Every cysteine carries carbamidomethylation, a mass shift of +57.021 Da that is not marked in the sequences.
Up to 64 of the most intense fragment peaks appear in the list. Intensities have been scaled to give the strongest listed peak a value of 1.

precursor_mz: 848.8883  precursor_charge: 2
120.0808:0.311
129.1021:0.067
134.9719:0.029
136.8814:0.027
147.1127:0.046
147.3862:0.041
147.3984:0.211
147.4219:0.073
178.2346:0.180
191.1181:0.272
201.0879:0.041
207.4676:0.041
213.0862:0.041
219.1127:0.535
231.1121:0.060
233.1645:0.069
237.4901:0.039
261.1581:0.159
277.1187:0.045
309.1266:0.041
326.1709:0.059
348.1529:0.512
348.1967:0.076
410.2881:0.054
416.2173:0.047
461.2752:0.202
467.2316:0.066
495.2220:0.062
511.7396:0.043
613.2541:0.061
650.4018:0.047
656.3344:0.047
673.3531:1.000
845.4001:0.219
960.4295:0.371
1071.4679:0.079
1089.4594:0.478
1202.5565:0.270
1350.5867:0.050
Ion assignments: 147.1127 y1 +K | 261.1581 y2 +N | 461.2752 y4 +LS | 673.3531 y6 +PD | 845.4001 y8 +GD | 960.4295 y9 +D | 1089.4594 y10 +E | 1202.5565 y11 +L | 219.1127 b2 +FA | 348.1529 b3 +E | 495.2220 b4 +F | 129.1021 y1-H2O | 656.3344 y6-NH3 | 1071.4679 y10-H2O | 191.1181 a2 | 467.2316 a4 | 201.0879 int AE | 213.0862 int DP | 277.1187 int EF | 326.1709 int PDL | 120.0808 imm. F
Peptide candidates:
  FAEFLEDGDPDLSNK - 0.99
PTMs: none
Theoretical neutral mass: 1695.7628 Da
Precursor mass error: -0.4 ppm
Share of listed intensity explained: 80%
Backbone bonds with an ion: 10 of 14
Protein match: Replication factor C subunit 1 (LOC113492940, A0A7E5VDX1)
Species: Trichoplusia ni

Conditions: The study covers Spodoptera frugiperda and Trichoplusia ni. Sample details: strain: High Five; material: cells; extract: tryptic peptides, high pH reversed-phase prefractionated; method: MaxQuant Andromeda peak list, HCD FTMS. The digesting enzyme was trypsin. Multiply charged fragments may be listed at their singly charged m/z, since the data were charge-deconvoluted.